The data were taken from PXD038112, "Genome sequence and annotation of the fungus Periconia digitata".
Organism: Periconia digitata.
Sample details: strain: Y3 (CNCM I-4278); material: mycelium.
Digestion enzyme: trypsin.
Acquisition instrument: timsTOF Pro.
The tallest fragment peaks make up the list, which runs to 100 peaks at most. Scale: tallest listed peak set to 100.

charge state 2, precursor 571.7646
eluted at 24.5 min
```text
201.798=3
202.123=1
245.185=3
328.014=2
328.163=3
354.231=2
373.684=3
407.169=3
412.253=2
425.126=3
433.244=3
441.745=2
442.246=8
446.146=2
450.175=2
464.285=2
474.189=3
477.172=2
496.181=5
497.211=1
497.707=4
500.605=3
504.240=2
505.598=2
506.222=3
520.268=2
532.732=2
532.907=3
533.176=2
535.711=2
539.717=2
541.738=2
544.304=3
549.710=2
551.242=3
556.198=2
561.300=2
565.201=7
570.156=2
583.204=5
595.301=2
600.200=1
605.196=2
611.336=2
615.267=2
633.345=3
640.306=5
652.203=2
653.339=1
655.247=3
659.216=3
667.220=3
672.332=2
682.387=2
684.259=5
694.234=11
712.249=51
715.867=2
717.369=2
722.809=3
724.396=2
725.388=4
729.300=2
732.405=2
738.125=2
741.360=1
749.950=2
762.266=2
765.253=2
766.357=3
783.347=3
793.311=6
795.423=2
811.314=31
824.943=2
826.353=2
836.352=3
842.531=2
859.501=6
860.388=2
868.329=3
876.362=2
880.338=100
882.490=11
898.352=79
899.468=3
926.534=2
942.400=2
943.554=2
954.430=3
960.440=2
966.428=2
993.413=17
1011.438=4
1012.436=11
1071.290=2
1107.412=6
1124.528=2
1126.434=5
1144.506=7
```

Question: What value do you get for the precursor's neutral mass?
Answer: Result 1141.515 Da; calc: (m/z − 1.00728) × 2.

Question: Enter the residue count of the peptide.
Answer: Residues: 10.

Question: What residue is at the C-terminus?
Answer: L/I, leucine or isoleucine.

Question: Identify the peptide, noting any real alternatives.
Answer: HNEDSEVSIL (99%)

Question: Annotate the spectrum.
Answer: 245.185 y2 +IL | 496.181 b4 | 583.204 b5 +S | 712.249 b6 +E | 811.314 b7 +V | 898.352 b8 +S | 1011.438 b9 +I | 506.222 b9++ | 565.201 b5-H2O | 694.234 b6-H2O | 793.311 b7-H2O | 880.338 b8-H2O | 993.413 b9-H2O | 497.211 b9-H2O++ | 497.707 b9-NH3++ | 684.259 a6

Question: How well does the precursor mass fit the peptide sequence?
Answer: Taking 571.7698 as the calculated m/z, the error equals -9.2 ppm.

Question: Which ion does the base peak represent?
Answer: Peak m/z 880.338 -> b8-H2O: the first 8 residues (HNEDSEVS), charge 1+ after loss of water.

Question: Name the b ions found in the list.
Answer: b4, b5, b6, b7, b8 and b9.